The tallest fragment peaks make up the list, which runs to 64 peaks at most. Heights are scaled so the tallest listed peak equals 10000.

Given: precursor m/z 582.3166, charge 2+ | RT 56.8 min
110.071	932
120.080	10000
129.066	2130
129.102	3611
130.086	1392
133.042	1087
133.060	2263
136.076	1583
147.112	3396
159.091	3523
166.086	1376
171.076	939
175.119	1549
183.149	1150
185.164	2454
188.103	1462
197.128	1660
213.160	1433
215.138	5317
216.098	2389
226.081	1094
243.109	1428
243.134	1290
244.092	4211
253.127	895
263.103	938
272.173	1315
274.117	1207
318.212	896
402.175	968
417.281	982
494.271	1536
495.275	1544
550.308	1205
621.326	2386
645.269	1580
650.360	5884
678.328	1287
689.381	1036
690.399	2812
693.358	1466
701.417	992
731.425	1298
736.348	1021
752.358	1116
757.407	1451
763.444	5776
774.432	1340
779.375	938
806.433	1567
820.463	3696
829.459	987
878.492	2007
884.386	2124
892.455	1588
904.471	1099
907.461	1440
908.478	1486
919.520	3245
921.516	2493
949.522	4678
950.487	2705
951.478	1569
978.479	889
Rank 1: ELFDELVK[Carbamyl]K
Match confidence: more likely than not
Observed mass: 1162.619 Da
Labelled peaks:
| m/z | ion |
|---|---|
| 120.080 | imm(F) |
| 129.102 | y(1)-H2O |
| 130.086 | y(1)-NH3 |
| 147.112 | y(1) |
| 215.138 | a(2) |
| 243.134 | b(2) |
| 318.212 | y(2) |
| 417.281 | y(3) |
| 757.407 | y(6)-NH3 |
| 774.432 | y(6) |
| 904.471 | y(7)-NH3 |
| 921.516 | y(7) |

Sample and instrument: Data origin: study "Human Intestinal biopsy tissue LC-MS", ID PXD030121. The sample originates from Homo sapiens. The sample: material: colon biopsy tissue; clinical group: severe ulcerative colitis; treatment: none (no infliximab history). The peptides come from proteins digested with trypsin. Note that the data were acquired on Orbitrap Exploris 480 with HCD fragmentation.